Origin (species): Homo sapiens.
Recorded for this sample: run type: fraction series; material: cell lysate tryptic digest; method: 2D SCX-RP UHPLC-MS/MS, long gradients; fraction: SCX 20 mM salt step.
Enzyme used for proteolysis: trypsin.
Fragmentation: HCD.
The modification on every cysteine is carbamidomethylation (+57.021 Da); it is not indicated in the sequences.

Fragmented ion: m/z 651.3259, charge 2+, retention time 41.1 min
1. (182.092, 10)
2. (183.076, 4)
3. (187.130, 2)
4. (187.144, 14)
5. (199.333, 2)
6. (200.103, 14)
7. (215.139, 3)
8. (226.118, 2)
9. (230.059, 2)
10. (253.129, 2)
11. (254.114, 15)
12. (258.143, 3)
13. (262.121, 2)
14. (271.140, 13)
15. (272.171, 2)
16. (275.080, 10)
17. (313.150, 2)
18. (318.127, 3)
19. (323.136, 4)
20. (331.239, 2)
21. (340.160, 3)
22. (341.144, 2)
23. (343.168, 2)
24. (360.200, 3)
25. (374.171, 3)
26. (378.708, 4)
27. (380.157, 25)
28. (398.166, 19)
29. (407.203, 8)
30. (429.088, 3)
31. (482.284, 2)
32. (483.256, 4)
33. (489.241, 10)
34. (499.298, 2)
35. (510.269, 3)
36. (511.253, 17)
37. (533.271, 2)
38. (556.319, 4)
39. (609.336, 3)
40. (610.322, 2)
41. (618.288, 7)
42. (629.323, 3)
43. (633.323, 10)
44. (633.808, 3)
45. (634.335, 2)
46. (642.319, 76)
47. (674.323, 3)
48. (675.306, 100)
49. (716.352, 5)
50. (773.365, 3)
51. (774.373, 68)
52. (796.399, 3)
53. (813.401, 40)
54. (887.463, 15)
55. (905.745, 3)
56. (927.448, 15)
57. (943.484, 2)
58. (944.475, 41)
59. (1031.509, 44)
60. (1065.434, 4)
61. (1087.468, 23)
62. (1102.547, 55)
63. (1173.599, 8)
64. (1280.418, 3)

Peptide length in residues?
It contains 13 residues.

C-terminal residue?
That is arginine (R).

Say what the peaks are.
ion	m/z
y3	360.200
y4	489.241
y5	618.288
y6	675.306
y7	774.373
y8	887.463
y9	944.475
y10	1031.509
y11	1102.547
b2	200.103
b3	271.140
b9	813.401
y3-NH3	343.168
y9-NH3	927.448
b2-H2O	182.092
b2-NH3	183.076
b3-H2O	253.129
b3-NH3	254.114
b4-H2O	340.160
b4-NH3	341.144
b5-NH3	398.166
b6-H2O	510.269
b6-NH3	511.253
b7-H2O	609.336
b7-NH3	610.322
precursor-H2O^2	642.319
SGL internal	258.143

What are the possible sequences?
QAASGLVGQ[Deamidated]ENAR
Certainty: very high, 99%

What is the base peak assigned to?
The signal at m/z 675.306 is annotated y6: the last 6 residues (GQENAR), charge 1+.

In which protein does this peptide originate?
RuvB-like 1 (RUVBL1, Q9Y265), residues 34 to 46.

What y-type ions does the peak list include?
y3, y4, y5, y6, y7, y8, y9, y10 and y11.

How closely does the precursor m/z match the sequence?
Calc. m/z 651.3258, error +0.1 ppm.